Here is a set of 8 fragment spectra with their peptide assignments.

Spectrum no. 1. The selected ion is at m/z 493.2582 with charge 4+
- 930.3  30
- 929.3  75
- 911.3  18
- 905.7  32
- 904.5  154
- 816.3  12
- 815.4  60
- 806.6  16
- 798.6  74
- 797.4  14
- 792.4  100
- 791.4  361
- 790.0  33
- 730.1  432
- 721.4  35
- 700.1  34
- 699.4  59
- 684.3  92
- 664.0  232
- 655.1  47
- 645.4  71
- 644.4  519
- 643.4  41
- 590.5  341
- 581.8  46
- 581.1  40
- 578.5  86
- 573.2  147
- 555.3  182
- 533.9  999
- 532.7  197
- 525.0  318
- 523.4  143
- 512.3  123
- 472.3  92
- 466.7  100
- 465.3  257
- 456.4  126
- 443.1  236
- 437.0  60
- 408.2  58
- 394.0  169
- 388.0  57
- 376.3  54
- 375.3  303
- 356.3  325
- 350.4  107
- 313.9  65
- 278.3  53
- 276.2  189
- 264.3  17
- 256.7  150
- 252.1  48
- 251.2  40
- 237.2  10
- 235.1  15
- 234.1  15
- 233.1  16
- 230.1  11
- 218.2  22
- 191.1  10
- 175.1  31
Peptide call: [TMT6plex]-ELTAFLHNMGDHVTR, very strong
Cleavages seen: 12 of 14; Protein: Beta-lactamase (blaTEM-1, Q4AE67); Position in protein: 145-159; Taxon: Escherichia coli; Order not fixed by the main ion series: E1-L2, G10-D11
Explained peaks:
175.1  y1
256.7  y4(2+)
276.2  y2
356.3  y9(3+)
375.3  y3
376.3  y3 iso1
394.0  y10(3+)
408.2  y7(2+)
443.1  y11(3+)
456.4  y8-H2O(2+)
465.3  y8(2+)
466.7  y12(3+)
472.3  b2
512.3  y4
533.9  y9(2+)
555.3  b3-H2O
573.2  b3
578.5  b8(2+)
590.5  y10(2+)
644.4  b4
645.4  b4 iso1
664.0  y11(2+) or b10-NH3(2+)
684.3  y6
699.4  y12(2+)
730.1  b11(2+)
791.4  b5
792.4  b5 iso1
798.6  b12(2+)
815.4  y7
816.3  y7 iso1
904.5  b6
905.7  b6 iso1
929.3  y8
930.3  y8 iso1

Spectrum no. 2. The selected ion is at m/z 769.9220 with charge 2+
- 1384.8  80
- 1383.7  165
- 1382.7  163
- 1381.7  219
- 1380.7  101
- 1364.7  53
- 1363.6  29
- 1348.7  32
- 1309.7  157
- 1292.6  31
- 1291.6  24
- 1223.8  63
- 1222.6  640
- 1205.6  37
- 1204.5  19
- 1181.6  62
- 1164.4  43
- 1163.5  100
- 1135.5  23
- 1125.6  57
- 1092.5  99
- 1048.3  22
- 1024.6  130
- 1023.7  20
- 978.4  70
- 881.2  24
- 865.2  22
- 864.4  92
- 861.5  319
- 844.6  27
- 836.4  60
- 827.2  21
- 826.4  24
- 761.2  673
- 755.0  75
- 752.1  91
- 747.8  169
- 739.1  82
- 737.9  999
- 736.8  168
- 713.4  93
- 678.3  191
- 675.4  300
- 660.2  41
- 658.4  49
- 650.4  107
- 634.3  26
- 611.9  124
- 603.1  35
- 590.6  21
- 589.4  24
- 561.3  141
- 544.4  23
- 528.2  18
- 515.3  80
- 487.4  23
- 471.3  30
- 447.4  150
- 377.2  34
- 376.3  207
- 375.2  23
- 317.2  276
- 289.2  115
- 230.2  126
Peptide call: [TMT6plex]-SPTYWNNAK[TMT6plex], very strong
Cleavages seen: 8 of 8; Protein: Periplasmic oligopeptide-binding protein OppA (oppA, P23843); Position in protein: 233-241; Taxon: Escherichia coli; Order not fixed by the main ion series: none
Explained peaks:
289.2  a1
317.2  b1
376.3  y1
377.2  y1 iso1
447.4  y2
487.4  a3
515.3  b3
544.4  y3-NH3
561.3  y3
611.9  y8(2+)
650.4  a4
658.4  y4-NH3
675.4  y4
678.3  b4
761.2  precursor-H2O(2+)
836.4  a5
861.5  y5
864.4  b5
865.2  b5 iso1
978.4  b6
1024.6  y6
1092.5  b7
1125.6  y7
1163.5  b8
1164.4  b8 iso1
1204.5  y8-H2O
1205.6  y8-NH3
1222.6  y8
1223.8  y8 iso1

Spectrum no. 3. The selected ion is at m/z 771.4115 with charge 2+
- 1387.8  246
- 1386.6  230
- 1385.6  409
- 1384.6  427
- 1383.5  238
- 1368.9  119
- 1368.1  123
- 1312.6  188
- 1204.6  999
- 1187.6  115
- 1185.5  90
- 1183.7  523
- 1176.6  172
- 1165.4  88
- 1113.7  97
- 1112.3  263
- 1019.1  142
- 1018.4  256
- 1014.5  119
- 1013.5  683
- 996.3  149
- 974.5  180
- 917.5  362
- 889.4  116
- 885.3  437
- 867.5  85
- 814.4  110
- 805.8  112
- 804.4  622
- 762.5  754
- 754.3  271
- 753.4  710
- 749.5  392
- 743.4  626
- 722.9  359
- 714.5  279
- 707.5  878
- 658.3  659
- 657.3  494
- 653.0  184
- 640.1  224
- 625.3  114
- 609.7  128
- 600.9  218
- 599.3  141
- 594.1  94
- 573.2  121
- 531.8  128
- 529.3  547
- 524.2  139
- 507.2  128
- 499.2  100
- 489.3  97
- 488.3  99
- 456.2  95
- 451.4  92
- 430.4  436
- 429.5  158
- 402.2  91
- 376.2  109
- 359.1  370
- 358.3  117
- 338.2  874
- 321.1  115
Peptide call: [TMT6plex]-EAVQFLTGEYR, very strong
Cleavages seen: 8 of 10; Protein: Thymidine phosphorylase (deoA, Q8XB35); Position in protein: 258-268; Taxon: Escherichia coli; Order not fixed by the main ion series: G8-E9, Y10-R11
Explained peaks:
321.1  y2-NH3
338.2  y2
359.1  b1
402.2  a2
430.4  b2
507.2  y8(2+) or y4-NH3
524.2  y4
529.3  b3
625.3  y5
657.3  b4
762.5  precursor-H2O(2+)
804.4  b5
885.3  y7
917.5  b6
1013.5  y8
1014.5  y8 iso1
1018.4  b7
1112.3  y9
1183.7  y10
1187.6  b9-NH3
1204.6  b9

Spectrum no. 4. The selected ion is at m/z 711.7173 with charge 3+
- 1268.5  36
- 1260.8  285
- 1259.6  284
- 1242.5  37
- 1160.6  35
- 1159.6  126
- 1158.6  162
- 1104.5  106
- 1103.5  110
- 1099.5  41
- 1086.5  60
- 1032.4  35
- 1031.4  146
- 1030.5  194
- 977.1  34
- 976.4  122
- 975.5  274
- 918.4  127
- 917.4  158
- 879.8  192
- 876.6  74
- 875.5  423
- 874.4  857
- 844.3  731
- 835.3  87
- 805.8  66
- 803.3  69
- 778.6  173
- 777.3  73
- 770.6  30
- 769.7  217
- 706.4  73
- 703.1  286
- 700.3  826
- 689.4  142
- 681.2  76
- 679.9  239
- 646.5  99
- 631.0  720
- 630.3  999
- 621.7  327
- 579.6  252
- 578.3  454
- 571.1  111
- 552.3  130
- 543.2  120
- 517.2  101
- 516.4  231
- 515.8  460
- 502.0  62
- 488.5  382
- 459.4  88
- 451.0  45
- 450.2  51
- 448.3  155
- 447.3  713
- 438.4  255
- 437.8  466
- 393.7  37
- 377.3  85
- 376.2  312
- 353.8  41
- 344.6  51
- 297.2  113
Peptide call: [TMT6plex]-TADQGTNIQTPAQMAK[TMT6plex], very strong
Cleavages seen: 10 of 15; Protein: Fumarate reductase iron-sulfur subunit (frdB, P0AC49); Position in protein: 127-142; Taxon: Escherichia coli; Order not fixed by the main ion series: T1-T6
Explained peaks:
353.8  y4(2+)
376.2  y1
377.3  y1 iso1
437.8  y6(2+)
447.3  y2
448.3  y2 iso1
459.4  b7(2+)
488.5  y7(2+)
515.8  b8(2+)
552.3  y8(2+)
578.3  y3
630.3  b10(2+)
689.4  y4-NH3
706.4  y4
777.3  y5
778.6  b13(2+)
803.3  b6
844.3  b14(2+)
874.4  y6
875.5  y6 iso1
879.8  b15(2+)
917.4  b7
975.5  y7
976.4  y7 iso1
1030.5  b8
1031.4  b8 iso1
1086.5  y8-NH3
1103.5  y8
1158.6  b9
1159.6  b9 iso1
1242.5  b10-NH3
1259.6  b10

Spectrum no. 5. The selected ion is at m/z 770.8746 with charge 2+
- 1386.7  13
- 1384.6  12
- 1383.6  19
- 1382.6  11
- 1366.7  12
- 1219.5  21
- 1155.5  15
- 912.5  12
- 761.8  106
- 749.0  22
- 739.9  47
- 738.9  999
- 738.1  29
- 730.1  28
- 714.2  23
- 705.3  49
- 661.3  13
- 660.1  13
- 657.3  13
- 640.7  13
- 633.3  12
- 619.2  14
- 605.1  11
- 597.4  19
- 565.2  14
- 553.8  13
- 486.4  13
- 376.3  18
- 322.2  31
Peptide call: [TMT6plex]-GNIM[Oxidation]WENEFR, strong
Cleavages seen: 2 of 9; Protein: LPS-assembly protein LptD (lptD, Q8XA13); Position in protein: 268-277; Taxon: Escherichia coli; Order not fixed by the main ion series: G1-E6, N7-E8, F9-R10
Explained peaks:
322.2  y2
565.2  y4
761.8  precursor-H2O(2+)
1219.5  b8

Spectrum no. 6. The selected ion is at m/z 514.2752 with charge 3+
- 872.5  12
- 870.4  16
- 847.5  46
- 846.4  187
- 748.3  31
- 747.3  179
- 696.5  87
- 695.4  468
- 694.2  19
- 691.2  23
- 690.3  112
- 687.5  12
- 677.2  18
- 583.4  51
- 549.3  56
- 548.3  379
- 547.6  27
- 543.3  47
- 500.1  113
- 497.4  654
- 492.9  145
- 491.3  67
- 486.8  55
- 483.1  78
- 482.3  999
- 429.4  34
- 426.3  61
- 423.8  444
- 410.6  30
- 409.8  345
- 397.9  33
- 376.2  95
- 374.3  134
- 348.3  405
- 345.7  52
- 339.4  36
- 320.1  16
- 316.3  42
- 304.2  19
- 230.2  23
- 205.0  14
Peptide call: [TMT6plex]-EALM[Oxidation]GVM[Oxidation]GDK[TMT6plex], very strong
Cleavages seen: 7 of 9; Protein: Protein translocase subunit SecD (secD, P0AG91); Position in protein: 89-98; Taxon: Escherichia coli; Order not fixed by the main ion series: E1-L3
Explained peaks:
348.3  y4(2+)
374.3  b5(2+)
376.2  y1
397.9  y5(2+)
423.8  b6(2+)
426.3  y6(2+)
491.3  y2
497.4  b7(2+)
500.1  y7(2+)
543.3  b3
548.3  y3
549.3  y3 iso1
690.3  b4
691.2  b4 iso1
695.4  y4
696.5  y4 iso1
747.3  b5
748.3  b5 iso1
846.4  b6
847.5  b6 iso1

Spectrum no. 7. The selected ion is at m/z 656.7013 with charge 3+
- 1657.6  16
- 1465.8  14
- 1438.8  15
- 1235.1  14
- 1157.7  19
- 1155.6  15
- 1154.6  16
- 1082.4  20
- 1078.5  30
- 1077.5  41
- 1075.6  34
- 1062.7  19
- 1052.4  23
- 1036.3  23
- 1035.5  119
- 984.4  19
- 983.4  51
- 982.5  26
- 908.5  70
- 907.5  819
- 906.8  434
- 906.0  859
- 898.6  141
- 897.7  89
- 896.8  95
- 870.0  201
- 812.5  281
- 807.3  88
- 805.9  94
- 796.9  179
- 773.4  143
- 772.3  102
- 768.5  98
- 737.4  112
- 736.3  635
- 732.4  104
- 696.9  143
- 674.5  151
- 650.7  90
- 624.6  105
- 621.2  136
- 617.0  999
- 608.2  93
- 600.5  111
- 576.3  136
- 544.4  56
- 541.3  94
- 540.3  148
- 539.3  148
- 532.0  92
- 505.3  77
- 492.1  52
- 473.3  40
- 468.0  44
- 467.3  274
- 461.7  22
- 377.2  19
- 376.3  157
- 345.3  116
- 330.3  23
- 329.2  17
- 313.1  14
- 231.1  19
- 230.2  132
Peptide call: [TMT6plex]-DFEDAVEK[TMT6plex]AEK[TMT6plex], very strong
Cleavages seen: 10 of 10; Protein: Bifunctional aldehyde-alcohol dehydrogenase AdhE (adhE, P0A9Q8); Position in protein: 348-358; Taxon: Escherichia coli; Order not fixed by the main ion series: none
Explained peaks:
345.3  b1
376.3  y1
377.2  y1 iso1
467.3  y4(2+)
492.1  b2
505.3  y2
532.0  y5(2+)
576.3  y3
617.0  y7(2+)
621.2  b3
650.7  precursor-H2O(3+)
674.5  y8(2+)
696.9  b8(2+)
732.4  b9(2+)
736.3  b4
737.4  b4 iso1
796.9  b10(2+)
807.3  b5
812.5  y10(2+)
1035.5  b7
1062.7  y5

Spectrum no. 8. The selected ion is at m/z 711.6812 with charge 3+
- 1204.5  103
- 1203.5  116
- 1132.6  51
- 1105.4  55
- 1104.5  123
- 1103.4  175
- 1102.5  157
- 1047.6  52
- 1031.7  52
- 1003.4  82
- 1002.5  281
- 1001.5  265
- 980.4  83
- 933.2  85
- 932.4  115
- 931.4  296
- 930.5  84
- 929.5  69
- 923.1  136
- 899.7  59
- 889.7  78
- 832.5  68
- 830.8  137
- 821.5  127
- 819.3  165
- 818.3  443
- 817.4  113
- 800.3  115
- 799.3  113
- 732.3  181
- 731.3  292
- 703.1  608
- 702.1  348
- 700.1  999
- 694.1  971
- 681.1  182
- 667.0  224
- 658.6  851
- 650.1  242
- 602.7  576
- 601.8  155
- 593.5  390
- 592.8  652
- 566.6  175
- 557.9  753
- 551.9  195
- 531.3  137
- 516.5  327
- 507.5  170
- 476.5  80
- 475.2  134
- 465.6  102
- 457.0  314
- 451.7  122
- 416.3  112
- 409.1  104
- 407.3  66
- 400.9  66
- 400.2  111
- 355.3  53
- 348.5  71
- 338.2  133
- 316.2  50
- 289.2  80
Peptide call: [TMT6plex]-AADGSTVAQTALSYDDYR, strong
Cleavages seen: 8 of 17; Protein: Sugar phosphatase YidA (yidA, P0A8Y5); Position in protein: 77-94; Taxon: Escherichia coli; Order not fixed by the main ion series: A1-S5, T6-V7, A8-Q9, Y14-D16, Y17-R18
Explained peaks:
316.2  b5(2+)
338.2  y2
416.3  b7(2+)
566.6  b10(2+)
592.8  b11-H2O(2+)
601.8  b11(2+)
658.6  b12(2+)
702.1  b13(2+)
731.3  y5
800.3  y6-H2O
818.3  y6
819.3  y6 iso1
931.4  y7
932.4  y7 iso1
1002.5  y8
1003.4  y8 iso1
1103.4  y9
1104.5  y9 iso1

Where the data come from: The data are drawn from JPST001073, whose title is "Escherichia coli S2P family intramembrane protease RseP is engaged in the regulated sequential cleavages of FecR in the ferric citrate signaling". Species: Escherichia coli. Protease: trypsin. Expect fragment mass errors of up to 0.5 m/z.